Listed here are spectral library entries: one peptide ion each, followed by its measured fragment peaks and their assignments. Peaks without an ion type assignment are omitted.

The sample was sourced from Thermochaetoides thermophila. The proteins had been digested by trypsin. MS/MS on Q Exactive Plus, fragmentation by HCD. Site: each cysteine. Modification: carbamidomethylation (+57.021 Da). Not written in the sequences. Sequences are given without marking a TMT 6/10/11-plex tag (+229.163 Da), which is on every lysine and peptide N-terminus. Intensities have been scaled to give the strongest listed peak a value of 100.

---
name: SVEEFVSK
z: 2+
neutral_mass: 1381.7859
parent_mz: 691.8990
msms:
  120.08: 12.0  # immonium F
  230.17: 100.0  # intact tag
  289.21: 10.5  # a1
  317.20: 33.1  # b1
  376.27: 39.8  # y1
  388.27: 12.7  # a2
  416.27: 23.2  # b2
  463.31: 53.4  # y2
  544.37: 13.0  # y3-18
  545.31: 35.5  # b3
  562.38: 27.9  # y3
  646.36: 9.9  # a4
  674.35: 49.1  # b4
  682.89: 40.9  # precursor-18^2+
  709.44: 37.4  # y4
  793.42: 9.7  # a5
  821.42: 50.8  # b5
  838.49: 30.4  # y5
  892.50: 9.2  # a6
  920.49: 46.7  # b6
  967.53: 34.3  # y6
  1007.52: 17.8  # b7
  1066.60: 22.7  # y7
Probability: 0.99

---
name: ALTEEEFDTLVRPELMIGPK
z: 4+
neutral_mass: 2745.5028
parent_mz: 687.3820
msms:
  104.05: 10.4  # immonium M
  120.08: 28.1  # immonium F
  230.17: 12.9  # intact tag
  237.17: 42.4  # y2^2+
  259.09: 4.7  # internal EE
  265.68: 14.0  # y3^2+
  301.21: 6.8  # b1
  376.27: 43.4  # y1
  414.29: 9.3  # b2
  473.33: 78.3  # y2
  515.34: 11.8  # b3
  530.35: 100.0  # y3
  643.43: 22.4  # y4
  644.38: 28.3  # b4
  684.91: 26.2  # y10^2+
  741.46: 12.9  # y11^2+
  773.42: 35.2  # b5
  791.98: 26.6  # y12^2+
  817.44: 12.1  # b12^2+
  840.49: 5.5  # y13-18^2+
  849.49: 27.9  # y13^2+
  874.47: 5.6  # a6
  902.47: 48.6  # b6
  921.48: 4.7  # b14-18^2+
  923.03: 12.7  # y14^2+
  930.48: 46.5  # b14^2+
  978.02: 5.1  # b15-18^2+
  987.02: 63.6  # b15^2+
  1043.54: 5.8  # b16-18^2+
  1052.55: 72.8  # b16^2+
  1109.09: 6.3  # b17^2+
  1137.60: 5.0  # b18^2+
  1138.10: 8.1  # b18^2+ 13C
  1164.56: 10.0  # b8
Probability: 0.99

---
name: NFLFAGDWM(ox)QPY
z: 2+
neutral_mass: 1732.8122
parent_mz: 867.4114
msms:
  120.08: 8.7  # immonium F
  136.08: 8.7  # immonium Y
  159.09: 37.2  # immonium W
  182.08: 13.3  # y1
  230.17: 15.3  # intact tag
  276.10: 9.4  # internal M(ox)Q
  279.13: 91.5  # y2
  344.21: 9.1  # b1
  389.18: 14.4  # y3-18
  463.28: 7.5  # a2
  479.26: 5.7  # internal FLFA
  491.28: 22.5  # b2
  604.36: 41.7  # b3
  723.44: 6.3  # a4
  751.43: 51.3  # b4
  822.47: 31.0  # b5
  879.49: 12.4  # b6
  994.52: 100.0  # b7
  1152.60: 10.2  # a8
  1180.60: 22.7  # b8
  1263.63: 9.9  # b9-64
  1327.63: 7.1  # b9
  1391.70: 7.0  # b10-64
Probability: 0.99

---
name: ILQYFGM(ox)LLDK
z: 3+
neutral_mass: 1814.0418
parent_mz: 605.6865
msms:
  120.08: 39.3  # immonium F
  136.08: 24.0  # immonium Y
  205.06: 10.0  # internal GM(ox)
  230.17: 11.9  # intact tag
  315.26: 3.7  # a1
  318.15: 4.7  # internal GM(ox)L
  343.25: 8.0  # b1
  352.13: 3.9  # internal FGM(ox)
  376.27: 52.8  # y1
  456.34: 13.3  # b2
  491.30: 100.0  # y2
  584.35: 8.6  # precursor-64^3+
  584.40: 64.7  # b3
  584.69: 12.3  # precursor-64^3+ 13C
  717.47: 38.6  # y4
  719.47: 10.1  # a4
  747.46: 78.8  # b4
  857.53: 16.6  # y6-64
  866.53: 6.4  # a5
  894.53: 20.9  # b5
  921.53: 7.0  # y6
  951.55: 73.4  # b6
  1034.58: 9.1  # b7-64
  1098.58: 32.3  # b7
  1211.67: 5.3  # b8
Probability: 0.99

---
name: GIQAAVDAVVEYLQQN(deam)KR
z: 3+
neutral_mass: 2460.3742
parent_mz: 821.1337
msms:
  136.08: 5.4  # immonium Y
  175.12: 7.8  # y1
  230.17: 13.1  # intact tag
  266.69: 100.0  # y2^2+
  287.19: 5.5  # b1
  324.20: 13.8  # y3^2+
  372.28: 5.6  # a2
  400.27: 7.4  # b2
  528.33: 7.5  # b3
  532.38: 25.5  # y2
  590.34: 6.3  # y7^2+
  599.37: 9.9  # b4
  647.40: 7.7  # y3
  670.41: 15.4  # b5
  769.48: 7.7  # b6
  789.44: 9.6  # y11^2+
  815.46: 9.3  # precursor-17^3+
  884.50: 18.7  # b7
  903.52: 5.8  # y5
  932.01: 4.9  # y14^2+
  955.54: 15.8  # b8
  1031.56: 7.1  # y16^2+
  1054.61: 16.0  # b9
  1144.13: 10.0  # b17^2+
  1179.67: 5.4  # y7
  1282.72: 6.9  # b11
  1407.77: 4.6  # y9
Probability: 0.99